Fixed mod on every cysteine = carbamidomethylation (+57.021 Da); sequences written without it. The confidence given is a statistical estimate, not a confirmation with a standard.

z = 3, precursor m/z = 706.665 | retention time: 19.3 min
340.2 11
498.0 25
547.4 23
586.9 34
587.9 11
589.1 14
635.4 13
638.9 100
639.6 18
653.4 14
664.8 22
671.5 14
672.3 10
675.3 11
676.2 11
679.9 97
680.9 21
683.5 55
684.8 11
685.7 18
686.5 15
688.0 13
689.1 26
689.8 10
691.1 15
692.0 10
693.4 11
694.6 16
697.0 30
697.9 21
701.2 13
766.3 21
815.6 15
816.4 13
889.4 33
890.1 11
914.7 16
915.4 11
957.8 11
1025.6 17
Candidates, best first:
1) RQLNACHNVTQQDFDSGK (90%)
Calculated mass: 2116.9708 Da
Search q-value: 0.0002
Measured neutral mass: 2116.973 Da
Order taken from the database: R1-N8, T10-D15, G17-K18
Explained peaks: [(1025.6, "y9+"), (498.0, "b8++"), (547.4, "b9++"), (914.7, "b15++"), (957.8, "b16++"), (638.9, "b16+++")]

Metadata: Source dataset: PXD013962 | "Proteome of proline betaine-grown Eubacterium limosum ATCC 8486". The sample comes from Eubacterium limosum. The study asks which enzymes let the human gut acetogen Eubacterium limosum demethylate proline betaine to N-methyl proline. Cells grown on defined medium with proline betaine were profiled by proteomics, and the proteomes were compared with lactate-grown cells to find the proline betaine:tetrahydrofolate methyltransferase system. The enzyme used for digestion was trypsin. Recorded on Orbitrap Fusion. MS2 resolution: low (0.5 m/z tolerance).